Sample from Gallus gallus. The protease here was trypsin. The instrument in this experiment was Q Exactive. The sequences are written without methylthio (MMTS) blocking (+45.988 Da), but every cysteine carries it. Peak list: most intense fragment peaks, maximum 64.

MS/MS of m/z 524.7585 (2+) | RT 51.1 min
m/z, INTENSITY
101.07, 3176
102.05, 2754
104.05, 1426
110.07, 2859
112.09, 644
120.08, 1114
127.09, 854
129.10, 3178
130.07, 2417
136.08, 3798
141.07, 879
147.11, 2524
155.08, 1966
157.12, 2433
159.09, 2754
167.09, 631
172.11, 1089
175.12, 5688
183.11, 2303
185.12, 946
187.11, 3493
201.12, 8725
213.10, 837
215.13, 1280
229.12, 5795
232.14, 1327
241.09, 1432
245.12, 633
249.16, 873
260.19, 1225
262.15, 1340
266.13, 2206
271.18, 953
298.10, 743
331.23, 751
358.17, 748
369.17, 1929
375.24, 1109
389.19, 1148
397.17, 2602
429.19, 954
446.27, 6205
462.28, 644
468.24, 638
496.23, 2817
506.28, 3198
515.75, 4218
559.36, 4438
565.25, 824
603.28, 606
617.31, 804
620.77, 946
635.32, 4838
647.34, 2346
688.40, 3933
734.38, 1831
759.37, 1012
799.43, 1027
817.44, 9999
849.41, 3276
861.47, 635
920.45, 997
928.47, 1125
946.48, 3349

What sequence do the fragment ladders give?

The precursor, m/z 524.7585 with charge state 2+, has neutral mass 1047.502 Da.

Series: y; read from: C-terminus; start: water plus a proton (19.018):
y1 175.12: +156.10 = R
y2 262.15: +87.03 = S
y3 375.24: +113.09 = L/I
y4 506.28: +131.04 = M
y5 635.32: +129.04 = E
y6 734.38: +99.06 = V
y7 849.41: +115.03 = D
y8 920.45: +71.04 = A
What is left from the last y ion to MH+: 128.06 = Q

The matched peptide is QADVEMLSR, calculated mass 1047.502 Da. These steps cannot tell L from I.

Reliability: confident, 99%
Marked peaks: y(1) 175.12, y(5) 635.32, precursor-18(2+) 515.75, y(7) 849.41, y(4) 506.28, a(1) 101.07, imm. E 102.05, y(6) 734.38, imm. M 104.05, y(2) 262.15, y(3) 375.24, a(2) 172.11, y(8) 920.45, y(5)-18 617.31, imm. R-17 112.09, y(2)-17 245.12
Probably mixed in: VEEEIGTLR, 2+, precursor 523.28. Ions: b(2) 229.12, y(4) 446.27, y(5) 559.36, y(6) 688.40, y(7) 817.44, y(8) 946.48